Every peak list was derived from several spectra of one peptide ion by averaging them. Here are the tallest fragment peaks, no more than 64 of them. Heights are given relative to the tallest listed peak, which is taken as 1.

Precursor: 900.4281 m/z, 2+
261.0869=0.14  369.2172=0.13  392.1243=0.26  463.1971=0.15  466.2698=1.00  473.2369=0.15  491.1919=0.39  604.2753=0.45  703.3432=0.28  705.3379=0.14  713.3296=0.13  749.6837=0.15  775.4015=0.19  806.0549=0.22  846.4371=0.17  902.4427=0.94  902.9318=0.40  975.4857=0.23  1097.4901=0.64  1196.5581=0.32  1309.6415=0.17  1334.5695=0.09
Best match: MEMVIVGDDC[Carbamidomethyl]ALPPPR
Certainty: 90%
Elemental formula: C76H126N20O24S3 | Calculated monoisotopic mass: 1798.8416 Da | Bonds covered: 7 of 15 | Order taken from the database: M1-E2, G7-L12, P14-R16
Ion assignments: 261.0869: b(2) | 369.2172: y(3) | 392.1243: b(3) | 463.1971: a(4) | 466.2698: y(4) | 473.2369: internal EMVI | 491.1919: b(4) | 604.2753: b(5) | 703.3432: b(6) | 1097.4901: y(10) | 1196.5581: y(11) | 1309.6415: y(12) | 1334.5695: b(12)

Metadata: The specimen is from Zea mays. Fragmentation by CID.